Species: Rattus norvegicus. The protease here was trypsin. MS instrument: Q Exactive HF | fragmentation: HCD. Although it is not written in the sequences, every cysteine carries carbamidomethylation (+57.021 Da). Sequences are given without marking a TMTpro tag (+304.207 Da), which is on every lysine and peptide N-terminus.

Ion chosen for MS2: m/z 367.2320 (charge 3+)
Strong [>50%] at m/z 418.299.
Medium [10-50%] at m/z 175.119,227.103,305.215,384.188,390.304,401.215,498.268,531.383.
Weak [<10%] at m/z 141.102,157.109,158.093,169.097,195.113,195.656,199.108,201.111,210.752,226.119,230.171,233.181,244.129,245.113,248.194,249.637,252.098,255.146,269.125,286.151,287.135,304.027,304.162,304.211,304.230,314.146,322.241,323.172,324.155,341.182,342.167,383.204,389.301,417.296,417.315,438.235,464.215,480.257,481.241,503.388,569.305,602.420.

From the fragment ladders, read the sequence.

Charge 3+ and m/z 367.2320 put the neutral mass of the precursor at 1098.674 Da.

y ions in order from the C-terminus, measured from water plus a proton (19.018):
y1 175.119: +156.101 = R
y2 304.162: +129.043 = E
y3 401.215: +97.053 = P
y4 498.268: +97.053 = P
y5 569.305: +71.037 = A
Final y -> MH+: 530.38 = maybe L/I + L/I, after taking off the terminal +304.21

The b-ion series, read from the N-terminus, with a start of 1.007 (one proton):
b1 418.299: +417.292 = L/I with the terminal +304.21
b2 531.383: +113.084 = L/I
b3 602.420: +71.037 = A

Matched peptide: IIAPPER. Calculated mass: 1098.672 Da. The ladders do not distinguish L from I.

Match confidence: confident
Labelled peaks:
internal AP-CO 141.102
y1-H2O 157.109
y1-NH3 158.093
internal AP 169.097
y1 175.119
internal PP 195.113
internal PE-CO 199.108
y3 2+ 201.111
internal PE 227.103
y4 2+ 249.637
y2-H2O 286.151
y2-NH3 287.135
y2 304.162
tag ion 305.215
internal PPE 324.155
y3-H2O 383.204
y3-NH3 384.188
a1 390.304
y3 401.215
b1 418.299
y4-H2O 480.257
y4-NH3 481.241
y4 498.268
a2 503.388
b2 531.383
y5 569.305
b3 602.420